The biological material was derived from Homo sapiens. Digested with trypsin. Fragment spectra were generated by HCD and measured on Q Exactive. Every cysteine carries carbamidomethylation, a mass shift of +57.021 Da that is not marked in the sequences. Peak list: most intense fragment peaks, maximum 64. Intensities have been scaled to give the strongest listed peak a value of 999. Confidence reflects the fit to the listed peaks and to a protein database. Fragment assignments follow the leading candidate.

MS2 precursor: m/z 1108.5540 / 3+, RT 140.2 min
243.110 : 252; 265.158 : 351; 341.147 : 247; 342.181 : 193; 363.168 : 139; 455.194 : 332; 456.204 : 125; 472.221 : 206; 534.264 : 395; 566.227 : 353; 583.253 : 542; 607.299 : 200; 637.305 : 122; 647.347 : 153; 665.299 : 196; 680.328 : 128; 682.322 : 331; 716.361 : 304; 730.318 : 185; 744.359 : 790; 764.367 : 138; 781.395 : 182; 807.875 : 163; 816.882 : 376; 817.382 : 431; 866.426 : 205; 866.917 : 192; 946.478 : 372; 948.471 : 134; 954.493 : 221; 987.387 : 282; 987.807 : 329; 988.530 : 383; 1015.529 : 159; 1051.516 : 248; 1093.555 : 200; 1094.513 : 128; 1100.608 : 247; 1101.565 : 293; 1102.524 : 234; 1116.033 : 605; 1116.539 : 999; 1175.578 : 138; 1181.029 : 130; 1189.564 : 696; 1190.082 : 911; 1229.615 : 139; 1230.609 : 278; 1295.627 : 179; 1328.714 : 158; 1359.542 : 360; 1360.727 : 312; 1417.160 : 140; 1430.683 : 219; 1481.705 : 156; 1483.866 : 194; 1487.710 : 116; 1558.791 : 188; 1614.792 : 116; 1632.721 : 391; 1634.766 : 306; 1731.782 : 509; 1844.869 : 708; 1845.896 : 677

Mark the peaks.
265.158	y2
946.478	y8
1093.555	y9
363.168	b3
607.299	b5
744.359	b6
954.493	b8
1101.565	b9
1230.609	b10
680.328	b11²⁺
1430.683	b12
1632.721	b14
816.882	b14²⁺
1731.782	b15
866.426	b15²⁺
1844.869	b16
1051.516	b18²⁺
1116.033	b19²⁺
1189.564	b20²⁺
807.875	b14-H2O²⁺
1229.615	b21-NH3²⁺
716.361	a6
1102.524	parent-H2O³⁺
341.147	int PNE
342.181	int NQV
455.194	int PNEN
583.253	int PNENQ
682.322	int PNENQV
817.382	b14²⁺ M+1
1116.539	b19²⁺ M+1

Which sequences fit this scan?
* FSQMLHPIFEEASDVIKEEFPNENQVVF (almost certain, 99%)

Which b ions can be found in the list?
b3, b5, b6, b8, b9, b10, b11, b12, b14, b15, b16, b18, b19 and b20.

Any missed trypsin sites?
Yes, 1; the enzyme did not cut after K17.

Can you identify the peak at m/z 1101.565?
That peak, m/z 1101.565, is b9: the first 9 residues (FSQMLHPIF), charge 1+.